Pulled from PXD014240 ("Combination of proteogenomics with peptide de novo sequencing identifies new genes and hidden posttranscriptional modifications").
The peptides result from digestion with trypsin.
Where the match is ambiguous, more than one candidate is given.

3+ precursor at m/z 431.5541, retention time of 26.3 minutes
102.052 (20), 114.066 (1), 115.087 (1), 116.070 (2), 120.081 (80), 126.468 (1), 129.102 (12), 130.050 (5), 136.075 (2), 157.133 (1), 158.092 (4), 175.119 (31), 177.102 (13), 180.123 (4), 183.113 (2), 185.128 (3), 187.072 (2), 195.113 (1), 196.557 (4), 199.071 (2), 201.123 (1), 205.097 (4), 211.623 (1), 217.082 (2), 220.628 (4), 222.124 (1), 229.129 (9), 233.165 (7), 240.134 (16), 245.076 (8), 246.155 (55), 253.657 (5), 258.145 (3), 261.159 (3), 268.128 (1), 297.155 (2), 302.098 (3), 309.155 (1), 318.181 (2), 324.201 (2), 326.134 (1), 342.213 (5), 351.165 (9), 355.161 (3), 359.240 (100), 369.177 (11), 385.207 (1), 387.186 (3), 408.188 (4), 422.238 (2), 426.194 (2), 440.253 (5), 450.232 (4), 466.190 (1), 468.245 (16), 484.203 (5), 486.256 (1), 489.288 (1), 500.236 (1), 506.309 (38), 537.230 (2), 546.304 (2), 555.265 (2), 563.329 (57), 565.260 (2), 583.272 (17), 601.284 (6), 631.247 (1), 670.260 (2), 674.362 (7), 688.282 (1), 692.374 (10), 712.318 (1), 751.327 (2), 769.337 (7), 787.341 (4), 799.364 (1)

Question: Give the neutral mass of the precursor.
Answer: It is 1291.640 Da, since (m/z − 1.00728) × 3 gives that value.

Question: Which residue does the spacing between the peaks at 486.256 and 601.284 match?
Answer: The two peaks differ by 115.028; this matches aspartate (D), residue mass 115.027.

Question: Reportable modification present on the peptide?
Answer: No, nothing to report.

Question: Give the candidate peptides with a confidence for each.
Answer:
- EKEVDEGFLAR (prob. 99%)

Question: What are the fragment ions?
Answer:
120.08 imm F
157.13 LA-CO internal
158.09 y1-NH3
175.12 y1
177.10 GF-CO internal
180.12 y3++
185.13 LA internal
187.07 EG internal
205.10 GF internal
217.08 DE-CO internal
229.13 y2-NH3
233.17 FL-CO internal
240.13 b2-H2O
245.08 DE internal
246.16 y2
253.66 y4++
258.15 b2
261.16 FL internal
302.10 DEG internal
318.18 GFL internal
342.21 y3-NH3
359.24 y3
369.18 b3-H2O
387.19 b3
468.25 b4-H2O
486.26 b4
506.31 y4
546.30 y5-NH3
563.33 y5
583.27 b5-H2O
601.28 b5
674.36 y6-H2O
692.37 y6
712.32 b6-H2O
769.34 b7-H2O
787.34 b7